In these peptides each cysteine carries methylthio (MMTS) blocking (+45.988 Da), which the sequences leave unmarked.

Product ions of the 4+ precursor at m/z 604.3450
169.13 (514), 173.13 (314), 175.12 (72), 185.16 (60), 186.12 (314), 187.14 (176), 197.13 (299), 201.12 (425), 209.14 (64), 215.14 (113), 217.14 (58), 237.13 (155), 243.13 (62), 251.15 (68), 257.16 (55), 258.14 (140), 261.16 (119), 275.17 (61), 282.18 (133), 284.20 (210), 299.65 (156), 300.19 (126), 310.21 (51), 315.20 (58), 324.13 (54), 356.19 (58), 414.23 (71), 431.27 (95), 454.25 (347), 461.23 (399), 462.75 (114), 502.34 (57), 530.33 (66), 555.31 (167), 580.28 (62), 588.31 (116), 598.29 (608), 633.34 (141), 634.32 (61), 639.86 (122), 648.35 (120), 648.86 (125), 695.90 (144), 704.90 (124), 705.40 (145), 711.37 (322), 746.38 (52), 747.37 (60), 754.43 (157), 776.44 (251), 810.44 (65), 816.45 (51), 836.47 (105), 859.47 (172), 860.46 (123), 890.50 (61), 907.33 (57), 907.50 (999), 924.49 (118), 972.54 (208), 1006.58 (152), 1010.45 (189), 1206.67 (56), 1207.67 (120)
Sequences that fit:
#1 VGKENFALIHVSLVPVIHGEQK - firm
Mods: none
Chemical formula: C111H180N30O30
Calculated mass: 2413.3482 Da
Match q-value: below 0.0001
Protein match: CTP synthase 1 (URA7, P28274)
Residues: 170-191
Species: Saccharomyces cerevisiae
Neutral mass: 2413.351 Da
Fragment assignments:
- 169.13: internal-VP-CO
- 173.13: internal-SL-CO
- 186.12: internal-GK
- 197.13: internal-VP
- 201.12: internal-SL
- 209.14: internal-HV-CO
- 237.13: internal-HV
- 251.15: internal-IH
- 257.16: y2-H2O
- 258.14: y2-NH3
- 275.17: y2
- 282.18: internal-VSL-H2O
- 299.65: y5++
- 300.19: internal-VSL
- 310.21: internal-LVP
- 324.13: internal-HGE
- 356.19: y6++
- 414.23: b4
- 454.25: y8++
- 461.23: y4
- 555.31: b10++
- 580.28: y5-H2O
- 598.29: y5
- 633.34: internal-PVIHGE
- 648.35: b12++
- 648.86: b12++ isotope
- 695.90: b13-H2O++
- 704.90: b13++
- 705.40: b13++ isotope
- 711.37: y6
- 746.38: b7
- 754.43: b14++
- 810.44: y7
- 859.47: b8
- 907.50: y8
- 972.54: b9
- 1206.67: y11
- 1207.67: prec++

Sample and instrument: The sample analysed here came from Saccharomyces cerevisiae. Enzymatic digestion was performed using trypsin. Which instrument? Q Exactive.